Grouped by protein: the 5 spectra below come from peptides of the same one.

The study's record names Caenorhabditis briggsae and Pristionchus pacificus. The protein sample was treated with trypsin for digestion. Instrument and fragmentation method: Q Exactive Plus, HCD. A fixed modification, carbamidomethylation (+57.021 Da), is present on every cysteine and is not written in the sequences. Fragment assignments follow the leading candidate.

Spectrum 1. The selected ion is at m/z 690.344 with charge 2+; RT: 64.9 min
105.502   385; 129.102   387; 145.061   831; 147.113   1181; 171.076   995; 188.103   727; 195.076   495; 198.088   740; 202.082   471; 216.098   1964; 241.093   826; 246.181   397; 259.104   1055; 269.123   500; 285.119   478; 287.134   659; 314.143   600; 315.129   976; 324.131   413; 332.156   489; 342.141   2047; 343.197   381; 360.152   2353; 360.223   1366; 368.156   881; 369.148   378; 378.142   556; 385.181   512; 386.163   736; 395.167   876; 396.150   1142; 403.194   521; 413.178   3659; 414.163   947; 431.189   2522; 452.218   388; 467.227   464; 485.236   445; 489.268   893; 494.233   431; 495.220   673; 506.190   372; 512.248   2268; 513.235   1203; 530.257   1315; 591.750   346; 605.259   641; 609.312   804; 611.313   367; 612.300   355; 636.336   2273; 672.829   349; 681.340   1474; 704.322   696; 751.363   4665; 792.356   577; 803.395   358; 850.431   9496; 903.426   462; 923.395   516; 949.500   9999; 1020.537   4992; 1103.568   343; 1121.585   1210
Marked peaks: 147.113 y1 | 246.181 y2 | 360.223 y3 | 489.268 y4 | 636.336 y5 | 751.363 y6 | 850.431 y7 | 949.500 y8 | 1020.537 y9 | 1121.585 y10 | 145.061 b2 | 259.104 b3 | 360.152 b4 | 431.189 b5 | 530.257 b6 | 129.102 y1-H2O | 343.197 y3-NH3 | 1103.568 y10-H2O | 609.312 y11-H2O(2+) | 241.093 b3-H2O | 342.141 b4-H2O | 413.178 b5-H2O | 414.163 b5-NH3 | 512.248 b6-H2O | 513.235 b6-NH3 | 611.313 b7-H2O | 612.300 b7-NH3 | 332.156 a4 | 403.194 a5 | 681.340 prec-H2O(2+) | 188.103 int(NT-CO) | 198.088 int(NT-H2O) | 202.082 int(SN) | 216.098 int(NT) | 269.123 int(NTA-H2O) | 287.134 int(NTA) | 506.190 int(DFEN)
Possible identities: {"GSNTAVVDFENVK": "99%"}

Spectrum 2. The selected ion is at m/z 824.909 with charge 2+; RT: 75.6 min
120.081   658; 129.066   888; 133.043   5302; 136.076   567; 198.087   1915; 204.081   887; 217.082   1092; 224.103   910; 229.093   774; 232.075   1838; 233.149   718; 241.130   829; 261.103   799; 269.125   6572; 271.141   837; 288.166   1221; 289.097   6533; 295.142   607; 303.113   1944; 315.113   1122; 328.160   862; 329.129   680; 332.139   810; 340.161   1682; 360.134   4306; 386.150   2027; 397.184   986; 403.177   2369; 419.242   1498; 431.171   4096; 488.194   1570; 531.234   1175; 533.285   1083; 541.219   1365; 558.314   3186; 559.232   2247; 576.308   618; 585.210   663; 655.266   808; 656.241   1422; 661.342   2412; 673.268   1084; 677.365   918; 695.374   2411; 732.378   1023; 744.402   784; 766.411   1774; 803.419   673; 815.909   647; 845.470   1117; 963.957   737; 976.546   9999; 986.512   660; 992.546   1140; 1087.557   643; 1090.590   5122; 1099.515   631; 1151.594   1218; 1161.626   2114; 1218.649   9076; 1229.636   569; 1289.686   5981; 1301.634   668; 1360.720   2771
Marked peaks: 233.149 y2 | 558.314 y5 | 695.374 y6 | 766.411 y7 | 976.546 y9 | 1090.590 y10 | 1161.626 y11 | 1218.649 y12 | 1289.686 y13 | 1360.720 y14 | 129.066 b2 | 289.097 b3 | 360.134 b4 | 431.171 b5 | 488.194 b6 | 559.232 b7 | 673.268 b8 | 1301.634 b14 | 677.365 y6-H2O | 541.219 b7-H2O | 655.266 b8-H2O | 656.241 b8-NH3 | 261.103 a3 | 332.139 a4 | 403.177 a5 | 531.234 a7 | 815.909 prec-H2O(2+) | 204.081 int(AC-CO) | 217.082 int(DT) | 232.075 int(AC) | 271.141 int(AAGA) | 303.113 int(ACA) | 340.161 int(GANP) | 419.242 int(PIAH) | 133.043 immonium C(cam)
Possible identities: {"GACAAGANPIAHPIDTL": "99%"}

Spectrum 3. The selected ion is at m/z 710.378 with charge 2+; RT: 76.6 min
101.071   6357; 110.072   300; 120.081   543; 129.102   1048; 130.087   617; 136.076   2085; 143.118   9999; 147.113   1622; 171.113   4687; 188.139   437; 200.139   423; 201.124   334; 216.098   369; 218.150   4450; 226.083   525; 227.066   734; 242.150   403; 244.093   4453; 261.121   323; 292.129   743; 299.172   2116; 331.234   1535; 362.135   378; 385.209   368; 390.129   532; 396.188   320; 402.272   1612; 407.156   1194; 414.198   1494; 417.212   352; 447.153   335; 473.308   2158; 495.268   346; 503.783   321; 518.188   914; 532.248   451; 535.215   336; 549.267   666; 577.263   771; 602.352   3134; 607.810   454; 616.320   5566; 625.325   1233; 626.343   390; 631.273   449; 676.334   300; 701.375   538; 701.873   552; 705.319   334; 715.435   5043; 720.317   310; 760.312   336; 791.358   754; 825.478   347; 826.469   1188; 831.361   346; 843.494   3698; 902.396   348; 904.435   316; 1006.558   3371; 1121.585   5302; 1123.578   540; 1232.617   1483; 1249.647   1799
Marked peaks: 147.113 y1 | 218.150 y2 | 331.234 y3 | 402.272 y4 | 473.308 y5 | 602.352 y6 | 715.435 y7 | 843.494 y8 | 1006.558 y9 | 503.783 y9(2+) | 1121.585 y10 | 1249.647 y11 | 625.325 y11(2+) | 171.113 b2 | 299.172 b3 | 414.198 b4 | 577.263 b5 | 705.319 b6 | 129.102 y1-H2O | 130.087 y1-NH3 | 200.139 y2-H2O | 201.124 y2-NH3 | 825.478 y8-H2O | 826.469 y8-NH3 | 495.268 y9-NH3(2+) | 1232.617 y11-NH3 | 616.320 y11-H2O(2+) | 396.188 b4-H2O | 143.118 a2 | 549.267 a5 | 701.375 prec-H2O(2+) | 216.098 int(QD-CO) | 242.150 int(IQ) | 244.093 int(QD) | 292.129 int(YQ) | 385.209 int(LEAA) | 407.156 int(QDY) | 535.215 int(QDYQ) | 101.071 immonium Q | 136.076 immonium Y | 701.873 prec-H2O(2+) iso1
Possible identities: {"GIQDYQLEAAIAK": "99%"}

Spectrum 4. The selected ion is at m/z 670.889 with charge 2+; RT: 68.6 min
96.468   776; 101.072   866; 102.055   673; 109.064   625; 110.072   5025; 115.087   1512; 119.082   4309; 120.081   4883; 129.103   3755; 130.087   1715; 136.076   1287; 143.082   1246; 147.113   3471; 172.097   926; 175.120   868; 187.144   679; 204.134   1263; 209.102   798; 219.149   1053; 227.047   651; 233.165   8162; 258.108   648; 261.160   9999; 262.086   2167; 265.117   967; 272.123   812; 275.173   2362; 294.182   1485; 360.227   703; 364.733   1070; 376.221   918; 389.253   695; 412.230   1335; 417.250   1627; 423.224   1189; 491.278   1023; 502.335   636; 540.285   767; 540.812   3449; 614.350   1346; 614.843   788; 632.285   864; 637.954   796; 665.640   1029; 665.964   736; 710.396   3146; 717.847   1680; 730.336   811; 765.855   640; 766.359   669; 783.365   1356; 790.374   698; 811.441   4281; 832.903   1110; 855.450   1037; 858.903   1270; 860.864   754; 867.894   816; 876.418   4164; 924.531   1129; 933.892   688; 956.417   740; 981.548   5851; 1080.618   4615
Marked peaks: 147.113 y1 | 204.134 y2 | 275.173 y3 | 412.230 y4 | 540.285 y5 | 710.396 y7 | 811.441 y8 | 924.531 y9 | 981.548 y10 | 491.278 y10(2+) | 1080.618 y11 | 540.812 y11(2+) | 614.350 y12(2+) | 261.160 b2 | 360.227 b3 | 417.250 b4 | 129.103 y1-H2O | 130.087 y1-NH3 | 233.165 a2 | 389.253 a4 | 209.102 int(HA) | 101.072 immonium Q | 110.072 immonium H | 120.081 immonium F
Possible identities: {"IFVGLTGIQHAGK": "99%"}

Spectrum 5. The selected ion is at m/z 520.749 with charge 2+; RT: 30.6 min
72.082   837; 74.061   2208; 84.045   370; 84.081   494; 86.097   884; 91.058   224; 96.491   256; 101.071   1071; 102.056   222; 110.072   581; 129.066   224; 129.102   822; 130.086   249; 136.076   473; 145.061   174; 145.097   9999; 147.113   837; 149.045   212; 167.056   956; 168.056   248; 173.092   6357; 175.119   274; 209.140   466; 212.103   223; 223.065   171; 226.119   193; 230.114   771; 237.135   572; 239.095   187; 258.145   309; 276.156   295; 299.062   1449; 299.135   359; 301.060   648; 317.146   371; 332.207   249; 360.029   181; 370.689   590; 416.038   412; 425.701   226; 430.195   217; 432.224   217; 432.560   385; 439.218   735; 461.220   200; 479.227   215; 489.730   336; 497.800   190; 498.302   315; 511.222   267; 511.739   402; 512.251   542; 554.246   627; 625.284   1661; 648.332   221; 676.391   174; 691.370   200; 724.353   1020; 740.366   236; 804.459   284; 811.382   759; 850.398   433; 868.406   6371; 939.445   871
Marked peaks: 147.113 y1 | 276.156 y2 | 439.218 y3 | 554.246 y4 | 625.284 y5 | 724.353 y6 | 811.382 y7 | 868.406 y8 | 939.445 y9 | 173.092 b2 | 230.114 b3 | 317.146 b4 | 129.102 y1-H2O | 130.086 y1-NH3 | 258.145 y2-H2O | 850.398 y8-H2O | 425.701 y8-H2O(2+) | 461.220 y9-H2O(2+) | 212.103 b3-H2O | 299.135 b4-H2O | 74.061 a1 | 145.097 a2 | 511.739 prec-H2O(2+) | 101.071 int(AG-CO) | 129.066 int(AG) | 145.061 int(GS) | 72.082 immonium V | 84.045 immonium E-H2O | 84.081 immonium K-NH3 | 102.056 immonium E | 136.076 immonium Y
Possible identities: {"TAGSVADYEK": "99%"}

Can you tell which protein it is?
Very long-chain specific acyl-CoA dehydrogenase, mitochondrial (WBGene00097366, A0A2A6CW73, Pristionchus pacificus).

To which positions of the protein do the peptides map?
GSNTAVVDFENVK (277-289), GIQDYQLEAAIAK (380-392), IFVGLTGIQHAGK (443-455), TAGSVADYEK (537-546), GACAAGANPIAHPIDTL (584-600).

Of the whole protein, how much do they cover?
covered=66; length=600 residues; coverage=11%